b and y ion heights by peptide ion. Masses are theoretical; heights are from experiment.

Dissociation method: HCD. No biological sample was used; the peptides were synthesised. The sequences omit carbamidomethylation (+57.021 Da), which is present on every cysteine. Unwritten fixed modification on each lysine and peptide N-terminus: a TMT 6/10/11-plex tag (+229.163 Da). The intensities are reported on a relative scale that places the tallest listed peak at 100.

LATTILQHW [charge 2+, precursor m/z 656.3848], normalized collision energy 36
205.097 5 y1
342.156 48 y2
343.254 13 b1
414.291 12 b2
470.215 2 y3
515.339 17 b3
554.340 5 b8++
583.299 3 y4
616.387 74 b4
729.471 100 b5
842.555 75 b6
970.613 56 b7

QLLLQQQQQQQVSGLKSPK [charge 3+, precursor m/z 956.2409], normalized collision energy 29
358.229 75 b1
376.276 75 y1
471.313 50 b2
473.328 100 y2
560.361 50 y3
584.397 100 b3
587.882 25 y7++
697.481 75 b4
701.445 25 y9++
765.474 25 y10++
825.540 75 b5
953.598 50 b6
1021.592 25 y14++
1081.657 50 b7
1085.621 25 y15++
1087.724 25 y6
1142.163 25 y16++
1154.181 25 b16++
1174.756 75 y7
1197.697 25 b17++
1198.705 25 y17++
1209.715 50 b8
1255.247 25 y18++
1273.824 25 y8
1337.774 25 b9

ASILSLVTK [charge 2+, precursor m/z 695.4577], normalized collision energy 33
301.207 73 b1
376.276 65 y1
388.239 66 b2
477.323 99 y2
501.323 100 b3
576.392 75 y3
614.407 90 b4
689.476 44 y4
701.440 60 b5
776.508 91 y5
814.524 45 b6
889.592 59 y6
913.592 42 b7
1002.676 15 y7
1014.640 15 b8
1089.708 32 y8

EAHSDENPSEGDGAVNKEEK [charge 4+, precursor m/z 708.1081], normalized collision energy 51
284.158 39 b3++
327.674 16 b4++
331.211 20 y4+++
359.213 69 b1
376.276 14 y1
385.188 49 b5++
402.248 30 y6+++
430.250 100 b2
449.709 8 b6++
496.313 3 y4++
505.318 10 y2
506.730 5 b7++
553.335 5 y5++
567.309 23 b3
602.869 3 y6++
634.361 11 y3
654.341 6 b4
666.898 6 y8++
752.922 2 y10++
769.368 20 b5
898.410 3 b6
1012.453 3 b7
1105.662 2 y5

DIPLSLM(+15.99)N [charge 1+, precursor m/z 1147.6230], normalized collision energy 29
280.096 7 y2
345.197 55 b1
393.180 3 y3
458.281 100 b2
480.212 4 y4
555.334 16 b3
668.418 44 b4
690.349 42 y6
755.450 39 b5
803.433 5 y7
868.534 40 b6
1015.570 14 b7

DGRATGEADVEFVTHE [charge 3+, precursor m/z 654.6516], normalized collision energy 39
148.060 3 y1
279.664 3 b3++
285.119 40 y2
345.197 15 b1
386.167 11 y3
394.217 1 b6++
458.738 8 b7++
485.235 1 y4
494.256 4 b8++
551.770 100 b9++
558.320 1 b3
601.304 20 b10++
665.825 71 b11++
739.360 17 b12++
788.894 2 b13++
916.469 1 b7
1102.533 6 b9
1201.601 1 b10
1330.644 5 b11
1477.712 1 b12

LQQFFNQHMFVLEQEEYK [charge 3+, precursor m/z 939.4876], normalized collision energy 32
343.254 13 b1
376.276 28 y1
471.313 7 b2
539.339 24 y2
599.371 10 b3
636.838 100 b8++
668.382 24 y3
702.358 83 b9++
746.440 16 b4
775.892 88 b10++
797.424 30 y4
825.427 63 b11++
841.427 5 y11++
881.969 18 b12++
893.508 15 b5
925.483 28 y5
946.490 17 b13++
1007.551 13 b6
1010.519 8 b14++
1054.525 36 y6
1075.041 4 b15++
1135.610 37 b7
1139.562 4 b16++
1167.609 40 y7
1266.678 16 y8
1272.669 3 b8
1413.746 15 y9
1544.787 6 y10

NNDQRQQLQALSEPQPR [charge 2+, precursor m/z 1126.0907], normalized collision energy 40
175.119 13 y1
272.172 29 y2
344.213 13 b1
400.230 2 y3
458.256 8 b2
497.283 100 y4
573.283 46 b3
613.826 5 b8++
626.326 3 y5
677.855 15 b9++
701.342 9 b4
713.358 23 y6
769.915 6 b11++
775.924 3 y13++
813.431 8 b12++
826.442 5 y7
839.953 32 y14++
857.443 8 b5
877.953 5 b13++
897.479 7 y8
926.479 4 b14++
1025.537 7 y9
1138.621 7 y10
1266.680 3 y11
1394.739 4 y12